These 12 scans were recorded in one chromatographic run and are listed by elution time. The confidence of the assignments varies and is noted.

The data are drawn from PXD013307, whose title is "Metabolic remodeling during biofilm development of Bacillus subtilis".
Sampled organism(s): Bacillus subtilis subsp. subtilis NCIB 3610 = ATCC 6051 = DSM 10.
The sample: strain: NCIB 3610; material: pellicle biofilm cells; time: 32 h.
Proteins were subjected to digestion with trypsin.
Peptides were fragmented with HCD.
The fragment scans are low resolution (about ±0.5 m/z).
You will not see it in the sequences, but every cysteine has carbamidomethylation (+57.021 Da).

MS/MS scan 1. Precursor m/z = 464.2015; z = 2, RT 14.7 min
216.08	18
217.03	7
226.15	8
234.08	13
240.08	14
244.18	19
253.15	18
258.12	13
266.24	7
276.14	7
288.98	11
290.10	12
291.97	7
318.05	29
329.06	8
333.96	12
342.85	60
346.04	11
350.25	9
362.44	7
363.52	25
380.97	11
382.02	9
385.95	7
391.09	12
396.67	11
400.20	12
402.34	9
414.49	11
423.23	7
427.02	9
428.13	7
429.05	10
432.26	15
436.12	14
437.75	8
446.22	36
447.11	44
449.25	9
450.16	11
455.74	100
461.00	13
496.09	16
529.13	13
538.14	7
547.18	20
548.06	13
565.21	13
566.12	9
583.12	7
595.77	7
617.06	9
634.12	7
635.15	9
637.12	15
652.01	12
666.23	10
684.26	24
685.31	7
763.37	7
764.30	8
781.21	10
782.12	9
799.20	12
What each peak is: no ion series assigned
Proposed peptides: no reliable match

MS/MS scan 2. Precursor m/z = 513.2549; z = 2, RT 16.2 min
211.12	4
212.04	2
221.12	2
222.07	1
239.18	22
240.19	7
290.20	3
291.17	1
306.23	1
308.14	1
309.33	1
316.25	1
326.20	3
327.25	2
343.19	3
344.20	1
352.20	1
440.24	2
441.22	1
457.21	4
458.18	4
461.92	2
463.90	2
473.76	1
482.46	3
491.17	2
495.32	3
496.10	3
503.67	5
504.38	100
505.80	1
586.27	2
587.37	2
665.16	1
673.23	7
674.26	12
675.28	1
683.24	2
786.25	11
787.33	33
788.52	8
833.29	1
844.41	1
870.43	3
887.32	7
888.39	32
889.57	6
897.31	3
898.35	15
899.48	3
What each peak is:
| m/z | ion |
|---|---|
| 211.12 | a2+ |
| 221.12 | b2-H2O+ |
| 239.18 | b2+ |
| 326.20 | y3-NH3+ |
| 343.19 | y3+ |
| 504.38 | precursor-H2O++ |
| 674.26 | y6+ |
| 675.28 | y6+ 13C |
| 787.33 | y7+ |
| 788.52 | y7+ 13C |
| 870.43 | y8-H2O+ |
| 888.39 | y8+ |
| 889.57 | y8+ 13C |
Proposed peptides:
  HTLSEN(+0.98)PAR (90%)
Modified residues: deamidation on N6
Chemical formula: C42H68N14O16
Backbone bonds with an ion: 4 of 8
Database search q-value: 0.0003
Source protein: Probable NADH-dependent butanol dehydrogenase 1 (yugJ, O05239)
Position in protein: 295-303
Order not fixed by the main ion series: S4-N6, P7-R9

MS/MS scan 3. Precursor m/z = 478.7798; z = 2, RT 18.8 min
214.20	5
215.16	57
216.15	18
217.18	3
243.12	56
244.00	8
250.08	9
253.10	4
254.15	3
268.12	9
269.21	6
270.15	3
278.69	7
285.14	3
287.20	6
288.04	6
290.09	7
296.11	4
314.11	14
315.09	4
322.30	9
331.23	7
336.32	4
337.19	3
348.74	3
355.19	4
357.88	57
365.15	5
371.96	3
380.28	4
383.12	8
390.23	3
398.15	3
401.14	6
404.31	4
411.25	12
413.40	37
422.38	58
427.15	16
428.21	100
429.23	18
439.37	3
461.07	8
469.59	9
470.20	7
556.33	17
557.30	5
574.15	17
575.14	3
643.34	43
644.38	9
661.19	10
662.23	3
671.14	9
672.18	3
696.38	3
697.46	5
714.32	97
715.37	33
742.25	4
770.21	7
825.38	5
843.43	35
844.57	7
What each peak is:
| m/z | ion |
|---|---|
| 215.16 | a2+ |
| 243.12 | b2+ |
| 296.11 | b3-H2O+ |
| 314.11 | b3+ |
| 322.30 | y6++ |
| 331.23 | y3+ |
| 357.88 | y7++ |
| 383.12 | b4-H2O+ |
| 401.14 | b4+ |
| 411.25 | y4-NH3+ |
| 422.38 | y8++ |
| 428.21 | y4+ |
| 429.23 | y4+ 13C |
| 469.59 | precursor-H2O++ |
| 556.33 | y5+ |
| 557.30 | y5+ 13C |
| 643.34 | y6+ |
| 644.38 | y6+ 13C |
| 696.38 | y7-H2O+ |
| 714.32 | y7+ |
| 715.37 | y7+ 13C |
| 825.38 | y8-H2O+ |
| 843.43 | y8+ |
| 844.57 | y8+ 13C |
Proposed peptides:
  IEASKPGVR (99%)
Modified residues: none
Chemical formula: C41H73N13O13
Backbone bonds with an ion: 6 of 8
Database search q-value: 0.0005
Source protein: Putative dipeptidase YkvY (ykvY, O31689)
Position in protein: 262-270
Cleavage: one end was not made by the enzyme
Order not fixed by the main ion series: G7-R9

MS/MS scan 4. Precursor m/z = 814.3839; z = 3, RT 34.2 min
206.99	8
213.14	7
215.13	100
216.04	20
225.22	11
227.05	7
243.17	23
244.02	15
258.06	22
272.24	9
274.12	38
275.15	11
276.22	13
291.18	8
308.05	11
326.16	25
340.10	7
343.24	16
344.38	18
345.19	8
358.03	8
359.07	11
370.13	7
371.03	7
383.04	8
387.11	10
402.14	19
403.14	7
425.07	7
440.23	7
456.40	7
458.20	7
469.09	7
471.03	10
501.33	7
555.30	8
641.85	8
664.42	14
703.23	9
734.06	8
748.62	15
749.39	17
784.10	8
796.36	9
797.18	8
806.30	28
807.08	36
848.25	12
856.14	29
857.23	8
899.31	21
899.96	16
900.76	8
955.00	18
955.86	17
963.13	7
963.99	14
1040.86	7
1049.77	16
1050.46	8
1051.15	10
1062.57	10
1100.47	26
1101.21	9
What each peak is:
| m/z | ion |
|---|---|
| 215.13 | a2+ |
| 225.22 | b2-H2O+ |
| 243.17 | b2+ |
| 276.22 | y2+ |
| 326.16 | b3-H2O+ |
| 344.38 | b3+ |
| 734.06 | y20+++ |
| 806.30 | y14++ |
| 848.25 | y7+ |
| 856.14 | y15++ |
| 1049.77 | y19++ |
| 1062.57 | y9+ |
| 1100.47 | y20++ |
Proposed peptides:
  EITGDQSVN(+0.98)GITYVDRETGEEK (85%)
  other (15%)
Modified residues: deamidation on N9
Chemical formula: C101H161N27O43
Backbone bonds with an ion: 7 of 21
Source protein: NADH dehydrogenase (ahpF, P42974)
Position in protein: 408-429
Order not fixed by the main ion series: E1-I2, G4-S7, N9-Y13, V14-D15, R16-E20, E21-K22

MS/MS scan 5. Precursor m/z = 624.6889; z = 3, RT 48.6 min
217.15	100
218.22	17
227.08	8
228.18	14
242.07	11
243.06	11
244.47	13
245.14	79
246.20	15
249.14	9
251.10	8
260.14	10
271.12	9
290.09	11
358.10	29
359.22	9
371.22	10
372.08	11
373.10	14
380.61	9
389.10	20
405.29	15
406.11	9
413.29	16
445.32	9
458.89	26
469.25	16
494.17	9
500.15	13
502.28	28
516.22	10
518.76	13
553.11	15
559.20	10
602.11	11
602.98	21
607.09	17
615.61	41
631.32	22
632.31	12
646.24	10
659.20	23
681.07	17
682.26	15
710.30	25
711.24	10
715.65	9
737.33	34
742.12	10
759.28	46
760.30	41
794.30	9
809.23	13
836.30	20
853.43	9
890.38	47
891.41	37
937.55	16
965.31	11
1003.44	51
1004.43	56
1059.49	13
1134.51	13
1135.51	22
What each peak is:
| m/z | ion |
|---|---|
| 405.29 | y4+ or b7++ |
| 469.25 | b8++ |
| 500.15 | b4+ |
| 518.76 | b9++ |
| 710.30 | b6+ |
| 711.24 | b6+ 13C |
| 737.33 | y7+ |
| 809.23 | y15++ or b7+ |
| 836.30 | y8+ |
| 937.55 | b8+ |
| 1135.51 | b10+ |
Proposed peptides:
  VRPFPIVQVVGFQNSGK (99%)
Modified residues: none
Chemical formula: C87H138N24O22
Backbone bonds with an ion: 5 of 16
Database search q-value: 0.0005
Source protein: Probable molybdopterin-guanine dinucleotide biosynthesis adapter protein (mobB, O31704)
Position in protein: 4-20
Cleavage: one end was not made by the enzyme
Order not fixed by the main ion series: V1-F4, P5-I6, V7-Q8, G11-K17

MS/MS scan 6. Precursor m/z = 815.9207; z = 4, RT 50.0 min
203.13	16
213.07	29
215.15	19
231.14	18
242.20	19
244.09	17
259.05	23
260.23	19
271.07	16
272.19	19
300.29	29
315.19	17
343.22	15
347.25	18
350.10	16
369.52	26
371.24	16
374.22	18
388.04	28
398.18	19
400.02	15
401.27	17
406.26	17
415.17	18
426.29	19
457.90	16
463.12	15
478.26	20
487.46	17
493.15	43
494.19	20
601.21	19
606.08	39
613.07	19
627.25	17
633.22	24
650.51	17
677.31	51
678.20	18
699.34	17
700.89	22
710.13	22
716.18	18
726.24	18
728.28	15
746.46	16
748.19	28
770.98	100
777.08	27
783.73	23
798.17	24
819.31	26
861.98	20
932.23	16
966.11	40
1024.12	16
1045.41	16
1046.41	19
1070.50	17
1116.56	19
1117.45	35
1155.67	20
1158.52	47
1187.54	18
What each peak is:
| m/z | ion |
|---|---|
| 242.20 | b2+ |
| 343.22 | a3+ |
| 371.24 | b3+ |
| 388.04 | y3-H2O+ |
| 406.26 | y3+ |
| 493.15 | y4+ |
| 606.08 | y5+ |
| 677.31 | y6+ |
| 678.20 | y6+ 13C |
| 748.19 | y7+ |
| 819.31 | y8+ |
| 932.23 | y9+ |
| 1155.67 | b21-H2O++ |
Proposed peptides:
  LKEELNIPVMHDDQHGTAVVTLAAAISACR selected as M+1 (65%)
  LKEELN(+0.98)IPVMHDDQHGTAVVTLAAAISACR (25%)
Source protein: NAD-dependent malic enzyme 1 (mleA, P54572)
Position in protein: 223-252

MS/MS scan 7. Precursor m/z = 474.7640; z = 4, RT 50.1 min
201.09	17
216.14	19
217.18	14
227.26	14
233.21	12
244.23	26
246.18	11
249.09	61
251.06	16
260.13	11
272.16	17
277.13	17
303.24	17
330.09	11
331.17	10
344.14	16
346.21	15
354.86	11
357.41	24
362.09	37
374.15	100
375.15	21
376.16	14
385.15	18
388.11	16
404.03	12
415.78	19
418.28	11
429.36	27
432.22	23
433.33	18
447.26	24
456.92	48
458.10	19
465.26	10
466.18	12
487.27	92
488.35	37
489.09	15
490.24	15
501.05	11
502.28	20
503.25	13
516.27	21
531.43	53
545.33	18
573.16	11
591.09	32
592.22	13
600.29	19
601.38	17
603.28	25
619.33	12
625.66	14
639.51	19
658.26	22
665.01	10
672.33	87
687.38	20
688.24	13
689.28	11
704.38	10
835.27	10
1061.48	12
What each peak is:
| m/z | ion |
|---|---|
| 244.23 | y4++ |
| 251.06 | b2+ |
| 303.24 | y2+ |
| 374.15 | y3+ |
| 375.15 | y3+ 13C |
| 388.11 | b3+ |
| 429.36 | b8++ |
| 487.27 | y4+ |
| 488.35 | y4+ 13C |
| 531.43 | b10++ |
| 600.29 | y5+ |
| 639.51 | b12-H2O++ |
| 687.38 | y6+ |
| 1061.48 | b10+ |
Proposed peptides:
  IHHIAIDGFGFSLIAQR selected as M+1 (99%)
Modified residues: none
Chemical formula: C88H135N25O22
Backbone bonds with an ion: 9 of 16
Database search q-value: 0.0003
Source protein: Dimodular nonribosomal peptide synthase (dhbF, P45745)
Position in protein: 138-154
Order not fixed by the main ion series: I1-H2, I4-G8, F9-G10, Q16-R17

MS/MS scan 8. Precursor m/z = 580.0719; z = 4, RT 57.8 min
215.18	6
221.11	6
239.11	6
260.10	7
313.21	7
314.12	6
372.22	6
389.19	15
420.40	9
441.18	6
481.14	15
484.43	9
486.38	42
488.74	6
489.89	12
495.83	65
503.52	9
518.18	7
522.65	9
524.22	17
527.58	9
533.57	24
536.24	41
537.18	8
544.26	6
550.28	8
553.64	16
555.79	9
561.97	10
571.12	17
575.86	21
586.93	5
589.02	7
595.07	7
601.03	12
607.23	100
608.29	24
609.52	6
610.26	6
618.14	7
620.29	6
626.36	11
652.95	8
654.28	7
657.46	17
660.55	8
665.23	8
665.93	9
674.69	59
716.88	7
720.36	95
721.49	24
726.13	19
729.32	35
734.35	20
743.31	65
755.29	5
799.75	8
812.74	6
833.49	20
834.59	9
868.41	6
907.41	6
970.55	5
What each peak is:
| m/z | ion |
|---|---|
| 372.22 | y3-NH3+ |
| 389.19 | y3+ |
| 441.18 | b4-H2O+ |
| 495.83 | b13+++ |
| 518.18 | y4-H2O+ |
| 536.24 | y4+ |
| 537.18 | y4+ 13C |
| 553.64 | b10++ |
| 571.12 | b15+++ |
| 575.86 | precursor-H2O++++ |
| 607.23 | y5+ |
| 608.29 | y5+ 13C |
| 654.28 | b6-NH3+ |
| 665.23 | b12-H2O++ |
| 674.69 | b12++ |
| 716.88 | y12++ |
| 720.36 | y6+ |
| 721.49 | y6+ 13C |
| 743.31 | b13++ |
| 755.29 | b7-NH3+ |
| 799.75 | b14++ |
| 833.49 | y7+ |
| 834.59 | y7+ 13C |
| 868.41 | b8-NH3+ |
| 970.55 | y8+ |
Proposed peptides:
  QAMKPDTIHT(-18.01)LEHLLAFTIR (35%)
  QAMKPDT(-18.01)IHTLEHLLAFTIR (30%)
  QAMKPD(-18.01)TIHTLEHLLAFTIR (10%)
  other (25%)

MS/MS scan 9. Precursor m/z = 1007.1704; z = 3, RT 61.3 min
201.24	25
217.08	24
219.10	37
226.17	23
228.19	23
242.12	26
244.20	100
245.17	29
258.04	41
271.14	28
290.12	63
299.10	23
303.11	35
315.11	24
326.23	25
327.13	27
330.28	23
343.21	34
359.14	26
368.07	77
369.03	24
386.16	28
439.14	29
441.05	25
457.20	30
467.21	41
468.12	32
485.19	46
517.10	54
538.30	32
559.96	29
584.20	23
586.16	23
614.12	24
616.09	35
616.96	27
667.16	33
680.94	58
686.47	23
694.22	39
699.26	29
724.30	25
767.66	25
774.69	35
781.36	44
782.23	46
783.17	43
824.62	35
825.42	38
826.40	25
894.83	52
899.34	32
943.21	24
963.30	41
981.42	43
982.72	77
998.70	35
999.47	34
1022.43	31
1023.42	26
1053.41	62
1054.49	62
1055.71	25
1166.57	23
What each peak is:
| m/z | ion |
|---|---|
| 258.04 | b3+ |
| 315.11 | b4+ |
| 386.16 | b5+ |
| 439.14 | y3+ |
| 467.21 | b6-H2O+ |
| 485.19 | b6+ |
| 584.20 | b7+ |
| 667.16 | y5+ |
| 699.26 | b8+ |
| 782.23 | y6+ |
| 1022.43 | b11+ |
| 1053.41 | y9+ |
| 1166.57 | y10+ |
Proposed peptides:
  SVAGAVVDPLLPCMQVSELASLN(+0.98)NNTYR (60%)
  SVAGAVVDPLLPCMQVSELASLNNN(+0.98)TYR (10%)
  SVAGAVVDPLLPCMQVSELASLNN(+0.98)NTYR (5%)
  other (25%)

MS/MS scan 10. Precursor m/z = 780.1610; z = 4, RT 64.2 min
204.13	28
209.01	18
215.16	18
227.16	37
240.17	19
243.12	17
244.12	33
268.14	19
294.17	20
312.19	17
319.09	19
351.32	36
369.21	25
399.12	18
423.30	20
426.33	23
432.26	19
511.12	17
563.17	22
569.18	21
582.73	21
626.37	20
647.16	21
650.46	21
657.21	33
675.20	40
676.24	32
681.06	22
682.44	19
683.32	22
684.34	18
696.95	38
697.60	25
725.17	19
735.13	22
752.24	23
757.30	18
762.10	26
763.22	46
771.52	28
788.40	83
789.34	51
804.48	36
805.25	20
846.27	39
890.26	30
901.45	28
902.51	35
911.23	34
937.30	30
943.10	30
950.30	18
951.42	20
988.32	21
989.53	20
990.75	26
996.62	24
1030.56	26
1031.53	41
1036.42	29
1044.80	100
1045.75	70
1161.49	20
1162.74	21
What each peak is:
| m/z | ion |
|---|---|
| 204.13 | y2+ |
| 319.09 | y3+ |
| 432.26 | y4+ |
| 569.18 | y5+ |
| 675.20 | b5+ |
| 682.44 | y12++ |
| 683.32 | y6+ |
| 696.95 | y19+++ |
| 788.40 | b6+ |
| 789.34 | b6+ 13C |
| 846.27 | y7+ |
| 901.45 | b7+ |
| 911.23 | y16++ |
| 1030.56 | b8+ |
| 1044.80 | y19++ |
| 1161.49 | y10+ |
Proposed peptides:
  YLK(+70.04)SIIIEPGITLNEMASDIYNHIDGK (75%)
  other (25%)

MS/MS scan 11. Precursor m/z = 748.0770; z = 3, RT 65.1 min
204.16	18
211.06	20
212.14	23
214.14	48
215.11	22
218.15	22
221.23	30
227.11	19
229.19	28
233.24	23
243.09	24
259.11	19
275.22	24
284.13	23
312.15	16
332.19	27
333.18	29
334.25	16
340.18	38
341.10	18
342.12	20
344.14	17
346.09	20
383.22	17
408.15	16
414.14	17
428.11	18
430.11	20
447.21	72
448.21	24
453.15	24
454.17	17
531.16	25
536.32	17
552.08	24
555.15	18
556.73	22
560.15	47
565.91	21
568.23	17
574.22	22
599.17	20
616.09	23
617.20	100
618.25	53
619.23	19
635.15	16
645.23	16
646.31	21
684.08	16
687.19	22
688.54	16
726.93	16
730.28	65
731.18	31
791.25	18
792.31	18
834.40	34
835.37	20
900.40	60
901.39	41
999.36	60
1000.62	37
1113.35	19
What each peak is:
| m/z | ion |
|---|---|
| 204.16 | y2+ |
| 214.14 | b2+ |
| 275.22 | y3+ |
| 284.13 | b3-NH3+ |
| 332.19 | y4+ |
| 430.11 | b4-H2O+ or y5-NH3+ |
| 447.21 | y5+ |
| 531.16 | b5-H2O+ |
| 556.73 | y12++ |
| 560.15 | y6+ |
| 617.20 | y7+ |
| 618.25 | y7+ 13C |
| 645.23 | b6-NH3+ |
| 730.28 | y8+ |
| 731.18 | y8+ 13C |
| 791.25 | b7+ or y16++ |
| 900.40 | y10+ |
| 901.39 | y10+ 13C |
| 999.36 | y11+ |
Proposed peptides:
  NVSFTLEPNQIVGLIGLN(+0.98)GAGK (90%)
Modified residues: deamidation on N18
Chemical formula: C100H164N26O32
Backbone bonds with an ion: 11 of 21
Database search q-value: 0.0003
Source protein: ABC-type transporter ATP-binding protein EcsA (ecsA, P55339)
Position in protein: 21-42
Order not fixed by the main ion series: N1-V2, S3-Q10, G13-L14, G21-K22

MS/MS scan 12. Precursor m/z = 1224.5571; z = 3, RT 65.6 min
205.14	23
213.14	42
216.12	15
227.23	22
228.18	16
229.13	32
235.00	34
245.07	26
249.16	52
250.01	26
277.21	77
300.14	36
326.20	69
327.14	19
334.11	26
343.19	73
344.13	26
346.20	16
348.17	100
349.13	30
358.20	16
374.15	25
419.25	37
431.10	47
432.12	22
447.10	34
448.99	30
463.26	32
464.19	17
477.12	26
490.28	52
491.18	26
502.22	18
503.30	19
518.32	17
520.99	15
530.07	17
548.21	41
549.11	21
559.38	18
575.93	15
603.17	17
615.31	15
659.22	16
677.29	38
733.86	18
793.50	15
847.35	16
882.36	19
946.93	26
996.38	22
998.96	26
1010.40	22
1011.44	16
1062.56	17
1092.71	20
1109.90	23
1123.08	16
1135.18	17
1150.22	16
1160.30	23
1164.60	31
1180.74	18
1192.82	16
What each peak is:
| m/z | ion |
|---|---|
| 245.07 | b2+ |
| 374.15 | b3-H2O+ |
| 431.10 | b4-H2O+ |
| 448.99 | b4+ |
| 518.32 | y4+ |
| 548.21 | b5+ |
| 659.22 | b6-H2O+ or y16+++ |
| 677.29 | b6+ |
| 996.38 | y8+ |
| 998.96 | y25+++ |
| 1192.82 | b21++ |
Proposed peptides:
  EDFGVEIDPSSIDYESMLENIKYDFSEEEIK selected as M+1 (55%)
  other (45%)